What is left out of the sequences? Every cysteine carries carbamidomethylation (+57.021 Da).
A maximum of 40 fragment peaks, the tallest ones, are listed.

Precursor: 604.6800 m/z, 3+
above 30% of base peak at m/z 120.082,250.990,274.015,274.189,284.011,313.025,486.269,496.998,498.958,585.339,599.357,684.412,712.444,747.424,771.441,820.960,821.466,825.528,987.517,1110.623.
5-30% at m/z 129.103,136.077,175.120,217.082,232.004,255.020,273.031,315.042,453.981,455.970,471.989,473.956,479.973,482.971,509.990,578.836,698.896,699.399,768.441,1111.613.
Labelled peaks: 486.269 [y4]; 274.189 [y2]; 712.444 [b6]; 599.357 [b5]; 585.339 [y5]; 771.441 [y7]; 825.528 [b7]; 1110.623 [b10-H2O]; 684.412 [y6]; 987.517 [y9]; 1111.613 [b10-NH3]; 175.120 [y1]; 217.082 [int. SE]
Match: RLISEILSESVVPDVR
Probability: 90%
Error: +1.6 ppm
Backbone bonds with an ion: 9 of 15
Organism: Homo sapiens

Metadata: Sample from Homo sapiens. Fragmentation = HCD.